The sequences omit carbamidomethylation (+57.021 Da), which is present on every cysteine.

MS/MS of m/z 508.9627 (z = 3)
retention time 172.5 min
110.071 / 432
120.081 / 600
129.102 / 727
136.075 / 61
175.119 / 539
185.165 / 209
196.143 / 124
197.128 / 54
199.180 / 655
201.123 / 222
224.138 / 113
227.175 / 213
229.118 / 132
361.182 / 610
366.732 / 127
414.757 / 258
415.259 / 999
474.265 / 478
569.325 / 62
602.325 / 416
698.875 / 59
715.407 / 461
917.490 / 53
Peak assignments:
175.119 y1
199.180 a2
201.123 internal VE-CO
227.175 b2
229.118 internal VE
361.182 y3
474.265 y4
569.325 b5
602.325 y5
715.407 y6
Rank 1: LIVENLQLQIGER
Estimated probability: 0.99
Theoretical neutral mass: 1523.8671 Da | Error: -0.6 ppm | Explained intensity: 50% | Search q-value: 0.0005 | Protein: Chaperone SurA (surA, Q88QT4) | Residues: 67-79 | Taxon: Pseudomonas putida | Observed mass: 1523.866 Da

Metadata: Sample source (organism): Pseudomonas putida KT2440. Conditions of this sample: strain: PaW85 (KT2440 isogenic); material: whole cells; genotype: rluA deletion; medium: M9 glucose + casamino acids; time: mid-log phase. Digestion enzyme: trypsin. The experiment used LTQ Orbitrap XL as its mass spectrometer.